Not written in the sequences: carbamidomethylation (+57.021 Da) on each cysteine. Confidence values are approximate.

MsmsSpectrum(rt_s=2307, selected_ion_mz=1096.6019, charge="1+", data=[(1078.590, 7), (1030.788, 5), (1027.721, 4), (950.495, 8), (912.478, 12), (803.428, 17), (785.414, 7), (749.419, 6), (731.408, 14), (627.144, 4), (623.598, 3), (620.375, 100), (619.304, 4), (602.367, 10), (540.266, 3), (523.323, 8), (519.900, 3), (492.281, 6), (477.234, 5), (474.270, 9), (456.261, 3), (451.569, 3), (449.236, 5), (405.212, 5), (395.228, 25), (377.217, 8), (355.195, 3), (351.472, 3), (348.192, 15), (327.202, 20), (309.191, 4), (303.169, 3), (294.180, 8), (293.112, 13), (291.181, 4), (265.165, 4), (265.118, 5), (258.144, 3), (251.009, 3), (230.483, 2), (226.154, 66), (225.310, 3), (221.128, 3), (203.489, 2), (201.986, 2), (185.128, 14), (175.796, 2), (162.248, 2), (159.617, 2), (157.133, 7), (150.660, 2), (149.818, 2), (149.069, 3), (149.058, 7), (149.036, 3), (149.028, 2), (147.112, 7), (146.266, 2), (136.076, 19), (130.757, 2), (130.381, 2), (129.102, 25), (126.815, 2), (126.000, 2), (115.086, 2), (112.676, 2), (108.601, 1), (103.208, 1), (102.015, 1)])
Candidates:
1. AIYEPKTFK: 0.99
Modified residues: none
Formula: C53H81N11O14
Monoisotopic mass: 1095.5964 Da
Mass error: -1.7 ppm
Explained intensity: 79%
Bond coverage: 7 of 8
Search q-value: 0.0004
Protein: Large ribosomal subunit protein bL20m (MRPL20, Q9BYC9)
Species: Homo sapiens
Precursor neutral mass: 1095.595 Da
Stretches of unproven order: A1-I2
Assigned peaks:
129.10	y1-H2O
136.08	Imm-Y
147.11	y1
157.13	a2
185.13	b2
226.15	internal PK
265.12	internal YE-CO
293.11	internal YE
294.18	y2
309.19	internal PKT-H2O
327.20	internal PKT
348.19	b3
355.20	internal EPK
377.22	y3-H2O
395.23	y3
449.24	a4
474.27	internal PKTF
477.23	b4
523.32	y4
602.37	y5-H2O
620.38	y5
731.41	y6-H2O
749.42	y6
785.41	b7-H2O
803.43	b7
912.48	y7
950.50	b8
1078.59	prec-H2O

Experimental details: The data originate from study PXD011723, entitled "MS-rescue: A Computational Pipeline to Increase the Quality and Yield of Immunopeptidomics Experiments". Taxonomy: Homo sapiens. Sample conditions: strain: Jurkat; material: cells; health: T-cell acute lymphoblastic leukemia; treatment: lysis with Triton X-100; dose: 0.113% (w/v); detergent concentration: high relative to critical micelle concentration; extract: HLA class I immunoprecipitation (W6/32); fraction: pooled odd fractions. Enzyme field: none; sample not digested. Instrument for these spectra: Orbitrap Fusion Lumos.